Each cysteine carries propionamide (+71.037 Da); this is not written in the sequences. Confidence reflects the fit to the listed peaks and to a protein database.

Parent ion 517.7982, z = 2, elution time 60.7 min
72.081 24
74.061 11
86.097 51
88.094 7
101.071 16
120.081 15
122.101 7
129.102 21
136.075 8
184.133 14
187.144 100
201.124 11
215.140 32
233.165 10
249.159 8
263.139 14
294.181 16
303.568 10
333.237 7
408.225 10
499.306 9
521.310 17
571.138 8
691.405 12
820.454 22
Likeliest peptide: TLEAVLNFK
Estimated confidence: 99%
Alternatives: none close
Molecular formula: C48H79N11O14
Monoisotopic mass: 1033.5808 Da
Protein match: Trafficking protein particle complex subunit 9 (TRAPPC9, Q32PH0)
Location: 844-852
Taxon: Bos taurus
Precursor neutral mass: 1033.582 Da
Matched peaks:
  294.181 y2
  408.225 y3
  521.310 y4
  691.405 y6
  820.454 y7
  215.140 b2
  129.102 y1-H2O
  74.061 a1
  187.144 a2
  72.081 V immonium
  86.097 L/I immonium
  120.081 F immonium

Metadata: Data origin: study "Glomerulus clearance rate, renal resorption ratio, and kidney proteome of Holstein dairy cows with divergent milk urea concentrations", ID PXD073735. Sample origin: Bos taurus. Recorded for this sample: strain: German Holstein; material: kidney cortex and medulla; medium: total mixed ration, 15% crude protein. Protease: trypsin. Instrument: Q Exactive HF.